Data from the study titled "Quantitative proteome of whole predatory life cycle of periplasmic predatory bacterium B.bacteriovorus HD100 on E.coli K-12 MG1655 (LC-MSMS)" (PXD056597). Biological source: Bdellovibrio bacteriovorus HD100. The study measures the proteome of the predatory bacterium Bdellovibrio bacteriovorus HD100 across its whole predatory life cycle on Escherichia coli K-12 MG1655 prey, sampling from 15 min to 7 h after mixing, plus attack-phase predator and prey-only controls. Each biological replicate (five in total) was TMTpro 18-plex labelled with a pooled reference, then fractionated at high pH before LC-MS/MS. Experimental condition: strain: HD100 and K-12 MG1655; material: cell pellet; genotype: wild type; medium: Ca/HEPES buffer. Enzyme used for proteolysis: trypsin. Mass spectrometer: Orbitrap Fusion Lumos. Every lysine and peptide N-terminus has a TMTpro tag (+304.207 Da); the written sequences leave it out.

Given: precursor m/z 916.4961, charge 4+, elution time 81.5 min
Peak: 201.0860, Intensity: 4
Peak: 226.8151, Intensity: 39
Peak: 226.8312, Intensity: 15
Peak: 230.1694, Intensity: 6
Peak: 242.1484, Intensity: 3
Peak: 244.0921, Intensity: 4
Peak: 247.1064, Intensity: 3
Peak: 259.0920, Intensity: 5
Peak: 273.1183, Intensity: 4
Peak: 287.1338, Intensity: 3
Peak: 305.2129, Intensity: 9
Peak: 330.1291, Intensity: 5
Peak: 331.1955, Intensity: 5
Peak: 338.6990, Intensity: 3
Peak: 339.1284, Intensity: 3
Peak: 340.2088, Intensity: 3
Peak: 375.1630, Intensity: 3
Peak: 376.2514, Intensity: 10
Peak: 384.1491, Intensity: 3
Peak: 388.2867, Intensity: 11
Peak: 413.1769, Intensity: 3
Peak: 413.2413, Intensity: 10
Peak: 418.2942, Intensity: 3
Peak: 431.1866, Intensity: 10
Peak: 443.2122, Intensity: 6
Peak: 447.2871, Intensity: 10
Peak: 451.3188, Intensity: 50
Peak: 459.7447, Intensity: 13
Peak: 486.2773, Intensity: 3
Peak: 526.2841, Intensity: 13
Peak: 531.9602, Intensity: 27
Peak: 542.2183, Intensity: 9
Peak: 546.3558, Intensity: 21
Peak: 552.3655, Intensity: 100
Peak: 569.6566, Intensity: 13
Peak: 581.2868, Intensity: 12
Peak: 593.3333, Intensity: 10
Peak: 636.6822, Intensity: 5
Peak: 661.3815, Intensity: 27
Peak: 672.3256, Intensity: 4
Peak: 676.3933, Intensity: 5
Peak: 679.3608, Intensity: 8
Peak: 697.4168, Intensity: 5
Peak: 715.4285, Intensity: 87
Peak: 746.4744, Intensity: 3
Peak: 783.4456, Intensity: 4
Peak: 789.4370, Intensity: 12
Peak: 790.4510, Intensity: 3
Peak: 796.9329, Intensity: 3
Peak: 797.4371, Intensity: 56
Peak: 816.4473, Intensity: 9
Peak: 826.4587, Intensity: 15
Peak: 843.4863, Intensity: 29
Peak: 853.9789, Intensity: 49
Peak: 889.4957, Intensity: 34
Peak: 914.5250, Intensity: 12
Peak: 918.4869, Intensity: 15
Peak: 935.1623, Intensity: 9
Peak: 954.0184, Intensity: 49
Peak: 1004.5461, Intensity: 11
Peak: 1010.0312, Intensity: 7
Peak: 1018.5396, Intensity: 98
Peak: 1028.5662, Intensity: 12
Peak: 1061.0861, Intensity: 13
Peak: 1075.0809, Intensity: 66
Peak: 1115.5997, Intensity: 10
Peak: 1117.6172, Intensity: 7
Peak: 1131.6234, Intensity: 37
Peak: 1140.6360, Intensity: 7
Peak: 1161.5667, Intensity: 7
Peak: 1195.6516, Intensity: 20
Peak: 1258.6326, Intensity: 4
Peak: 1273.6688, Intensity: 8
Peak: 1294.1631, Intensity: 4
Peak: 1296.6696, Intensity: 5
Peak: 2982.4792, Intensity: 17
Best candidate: AAVDQENEKLAEEILQGTSNAQYTK
Chance of being right: 99%
Chemical formula: C140[13C]21H263N35[15N]6O54
Calculated mass: 3661.9621 Da
Precursor error: -1.8 ppm
Intensity explained: 74%
Cleavages seen: 22 of 24
Species: Bdellovibrio bacteriovorus
Peak annotations:
- 201.0860: internal-AE
- 242.1484: internal-LQ
- 244.0921: internal-DQ
- 259.0920: internal-EE
- 273.1183: internal-SNA
- 287.1338: internal-QGT
- 305.2129: intact tag
- 330.1291: internal-AEE
- 376.2514: b1+
- 413.2413: y4-H2O++
- 443.2122: internal-LAEE
- 447.2871: b2+
- 451.3188: y1+
- 546.3558: b3+
- 552.3655: y2+
- 661.3815: b4+
- 676.3933: internal-NEK
- 697.4168: y3-H2O+
- 715.4285: y3+
- 746.4744: internal-EKLA
- 789.4370: b5+
- 797.4371: b9++
- 826.4587: y4-NH3+
- 843.4863: y4+
- 853.9789: b10++
- 889.4957: b11++
- 914.5250: y5+
- 918.4869: b6+
- 954.0184: b12++
- 1010.0312: b13-NH3++
- 1018.5396: b13++
- 1028.5662: y6+
- 1075.0809: b14++
- 1115.5997: y7+
- 1131.6234: b15++
- 1161.5667: b8+
- 1195.6516: b16++
- 1273.6688: y9+